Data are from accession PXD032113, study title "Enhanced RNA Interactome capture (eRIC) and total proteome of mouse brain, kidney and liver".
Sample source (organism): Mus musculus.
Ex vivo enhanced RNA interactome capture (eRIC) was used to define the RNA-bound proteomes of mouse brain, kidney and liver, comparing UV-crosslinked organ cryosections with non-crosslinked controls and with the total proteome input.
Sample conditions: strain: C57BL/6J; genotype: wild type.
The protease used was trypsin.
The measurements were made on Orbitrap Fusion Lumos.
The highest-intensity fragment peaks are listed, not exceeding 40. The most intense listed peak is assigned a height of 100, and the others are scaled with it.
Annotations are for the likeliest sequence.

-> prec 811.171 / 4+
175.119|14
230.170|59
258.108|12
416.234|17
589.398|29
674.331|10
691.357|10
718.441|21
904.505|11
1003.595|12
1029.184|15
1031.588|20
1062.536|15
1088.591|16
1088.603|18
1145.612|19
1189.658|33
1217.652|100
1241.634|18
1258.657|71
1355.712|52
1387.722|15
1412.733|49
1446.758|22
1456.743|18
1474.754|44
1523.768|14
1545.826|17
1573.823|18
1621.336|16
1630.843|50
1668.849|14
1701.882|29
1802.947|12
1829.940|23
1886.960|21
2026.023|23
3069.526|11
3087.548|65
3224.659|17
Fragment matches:
* 175.119 = y1+
* 230.170 = cleaved tag
* 258.108 = internal P[Oxidation]GS
* 416.234 = b2+
* 589.398 = y3+
* 674.331 = b5+
* 718.441 = y4+
* 904.505 = y6+
* 1003.595 = a6+
* 1031.588 = b6+
* 1088.591 = y8+
* 1088.603 = b7+
* 1145.612 = y9+
* 1189.658 = a8+
* 1217.652 = b8+
* 1241.634 = y10-NH3+
* 1258.657 = y10+
* 1355.712 = y11+
* 1387.722 = b10+
* 1412.733 = y12+
* 1446.758 = a11+
* 1456.743 = b11-H2O+
* 1474.754 = b11+
* 1523.768 = y13-NH3+
* 1545.826 = a12+
* 1573.823 = b12+
* 1621.336 = precursor++
* 1630.843 = b13+
* 1668.849 = y15+
* 1701.882 = b14+
* 1829.940 = b15+
* 1886.960 = b16+
Best match: [TMT6plex]-GESGNK[TMT6plex]GEP[Oxidation]GSVGAQGPP[Oxidation]GPSGEEGK[TMT6plex]R - 75%